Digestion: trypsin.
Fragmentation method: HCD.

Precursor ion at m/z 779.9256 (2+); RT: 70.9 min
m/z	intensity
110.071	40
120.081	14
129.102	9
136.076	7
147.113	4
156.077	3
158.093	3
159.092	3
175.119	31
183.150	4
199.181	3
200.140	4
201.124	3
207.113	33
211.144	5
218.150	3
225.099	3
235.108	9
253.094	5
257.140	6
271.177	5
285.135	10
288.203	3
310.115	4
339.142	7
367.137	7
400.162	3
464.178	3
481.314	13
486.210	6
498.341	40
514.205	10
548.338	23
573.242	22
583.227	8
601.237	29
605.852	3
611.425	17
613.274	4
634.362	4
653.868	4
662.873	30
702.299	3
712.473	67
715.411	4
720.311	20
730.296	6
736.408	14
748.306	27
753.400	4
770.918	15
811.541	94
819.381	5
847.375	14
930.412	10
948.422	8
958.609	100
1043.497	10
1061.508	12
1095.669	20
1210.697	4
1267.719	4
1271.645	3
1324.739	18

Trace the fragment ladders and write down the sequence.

Neutral precursor mass: 1557.837 Da, from m/z 779.9256 at charge 2+.

y-ion series, C-terminus onward, starting at 19.018 (water plus a proton):
y1 175.119: +156.101 = R
y2 288.203: +113.084 = L/I
y4 498.341: +210.138 = a gap that could be L/I + P
y5 611.425: +113.084 = L/I
y6 712.473: +101.048 = T
y7 811.541: +99.068 = V
y8 958.609: +147.068 = F
y9 1095.669: +137.060 = H
y10 1210.697: +115.028 = D
y11 1267.719: +57.022 = G
y12 1324.739: +57.020 = G
Step from the final y ion to the whole peptide (MH+): 234.10 = a gap that could be A + Y, or F + S, or H + P

b ions read from the N-terminal end; the starting point is a proton (1.007):
b2 235.108: +234.101 = a gap that could be A + Y, or F + S, or H + P
b(n) 464.178: +229.070 = a gap that could be D + N
b(n) 601.237: +137.059 = H
b(n) 748.306: +147.069 = F
b(n) 847.375: +99.069 = V
b(n) 948.422: +101.047 = T
b(n) 1061.508: +113.086 = L/I
b(n) 1271.645: +210.137 = a gap that could be L/I + P
Beyond the last b ion, up to the whole peptide (MH+, less water): 269.19 = a gap that could be L/I + R

That gives [234.101 Da]GGDHFVTL[210.137 Da]LR; these steps do not settle the rest. Any L could be I.

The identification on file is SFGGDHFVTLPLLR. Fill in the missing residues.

234.101 = SF (calculated 234.100)
210.137 = PL (calculated 210.137)
The peptide's calculated mass is 1557.830 Da.

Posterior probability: 99%
Fragment assignments: y1 +R (175.119), y2 +L (288.203), y4 +PL (498.341), y5 +L (611.425), y6 +T (712.473), y7 +V (811.541), y8 +F (958.609), y9 +H (1095.669), y9^2 (548.338), y10 +D (1210.697), y10^2 (605.852), y11 +G (1267.719), y11^2 (634.362), y12 +G (1324.739), y12^2 (662.873), y13^2 +F (736.408), b2 +SF (235.108), b5 +GGD (464.178), b6 +H (601.237), b7 +F (748.306), b8 +V (847.375), b9 +T (948.422), b10 +L (1061.508), b12 +PL (1271.645), y1-NH3 (158.093), y2-NH3 (271.177), y4-NH3 (481.314), y12-H2O^2 (653.868), b6-H2O (583.227), b7-H2O (730.296), b9-H2O (930.412), b10-H2O (1043.497), a2 (207.113), a6 (573.242), a7 (720.311), a8 (819.381), precursor-H2O^2 (770.918), internal LP-CO (183.150), internal VT (201.124), internal LP (211.144), internal DH-CO (225.099), internal DH (253.094), internal HF-CO (257.140), internal HF (285.135), internal GDH (310.115), internal GGDH (367.137), internal DHF (400.162), immonium H (110.071), immonium F (120.081)